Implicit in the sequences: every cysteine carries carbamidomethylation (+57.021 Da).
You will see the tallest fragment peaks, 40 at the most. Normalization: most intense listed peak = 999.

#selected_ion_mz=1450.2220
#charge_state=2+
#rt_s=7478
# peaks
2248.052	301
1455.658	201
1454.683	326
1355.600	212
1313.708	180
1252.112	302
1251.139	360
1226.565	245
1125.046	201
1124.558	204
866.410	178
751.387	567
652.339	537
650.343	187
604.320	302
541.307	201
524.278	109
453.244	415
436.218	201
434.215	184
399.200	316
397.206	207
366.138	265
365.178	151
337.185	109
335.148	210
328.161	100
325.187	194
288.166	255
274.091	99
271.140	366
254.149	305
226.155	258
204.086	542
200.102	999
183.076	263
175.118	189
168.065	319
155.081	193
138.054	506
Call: AQAQPGVPLGELGQVVECSLDFGLVCR 99%
Modified residues: only the fixed ones | Molecular formula: C125H203N35O40S2 | Calculated monoisotopic mass: 2898.4368 Da | Precursor error: -2.5 ppm | Explained intensity: 56% | Bonds covered: 13 of 26 | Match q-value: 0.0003 | Source protein: Mucin-5B (MUC5B, Q9HC84) | Organism: Homo sapiens | Measured neutral mass: 2898.429 Da
Peak assignments: y1 (175.118); y2 (335.148); y3 (434.215); y5 (604.320); y6 (751.387); y7 (866.410); y10 (1226.565); y11 (1355.600); y12 (1454.683); y20^2 (1124.558); y23^2 (1251.139); b2 (200.102); b3 (271.140); b4 (399.200); b7 (652.339); b2-NH3 (183.076); int. PG (155.081); int. PGV (254.149); int. QAQ (328.161); int. PLGE (397.206)

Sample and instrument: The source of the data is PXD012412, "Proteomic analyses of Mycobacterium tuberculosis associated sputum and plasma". The study covers Mycobacterium tuberculosis and Homo sapiens. Sample conditions: extract: FASP tryptic digest. The protease used was trypsin. Recorded with HCD fragmentation (instrument: Q Exactive).